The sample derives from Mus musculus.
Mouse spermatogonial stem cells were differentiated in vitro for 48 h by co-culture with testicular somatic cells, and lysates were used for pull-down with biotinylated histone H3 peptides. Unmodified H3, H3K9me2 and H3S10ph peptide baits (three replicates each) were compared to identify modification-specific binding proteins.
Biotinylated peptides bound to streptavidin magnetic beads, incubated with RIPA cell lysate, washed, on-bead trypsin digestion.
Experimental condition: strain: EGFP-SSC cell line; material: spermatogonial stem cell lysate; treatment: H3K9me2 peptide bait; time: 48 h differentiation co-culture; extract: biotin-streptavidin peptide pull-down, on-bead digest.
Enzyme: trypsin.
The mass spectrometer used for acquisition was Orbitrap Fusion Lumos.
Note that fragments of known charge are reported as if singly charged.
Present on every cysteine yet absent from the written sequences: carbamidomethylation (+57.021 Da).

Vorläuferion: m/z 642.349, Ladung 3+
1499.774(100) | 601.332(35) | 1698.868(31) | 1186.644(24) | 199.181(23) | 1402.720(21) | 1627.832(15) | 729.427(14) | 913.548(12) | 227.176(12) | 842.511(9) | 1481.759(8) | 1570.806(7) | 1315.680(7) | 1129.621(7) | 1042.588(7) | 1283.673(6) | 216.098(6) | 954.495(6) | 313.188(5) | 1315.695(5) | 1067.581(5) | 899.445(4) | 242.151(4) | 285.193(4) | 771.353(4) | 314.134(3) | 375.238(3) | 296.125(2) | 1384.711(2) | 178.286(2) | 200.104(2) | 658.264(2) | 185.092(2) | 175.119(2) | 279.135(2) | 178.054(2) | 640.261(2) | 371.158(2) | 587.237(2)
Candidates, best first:
1) LLAGAPSEGSEALKPELSR (99%)
Modified residues: none | Chemical formula: C83H141N23O29 | Bonds covered: 15 of 18 | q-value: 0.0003 | Protein match: Nucleolar complex protein 3 homolog (Noc3l, Q8VI84) | Species: Mus musculus | Termini: one end was not made by the enzyme | Residues the ladder does not order: P15-E16, L17-S18
Assigned peaks: 1499.774 -> y14, 601.332 -> y5, 1698.868 -> y17, 1186.644 -> y11, 199.181 -> a2, 1402.720 -> y13, 1627.832 -> y16, 729.427 -> y6, 913.548 -> y8, 227.176 -> b2, 842.511 -> y7, 1481.759 -> y14-H2O, 1570.806 -> y15, 1315.680 -> y12, 1129.621 -> y10, 1042.588 -> y9, 313.188 -> int LAGA, 242.151 -> int LAG, 314.134 -> int PSE, 375.238 -> y3, 296.125 -> int PSE-H2O, 1384.711 -> y13-H2O, 200.104 -> int AGA, 185.092 -> int PS, 175.119 -> y1, 371.158 -> int PSEG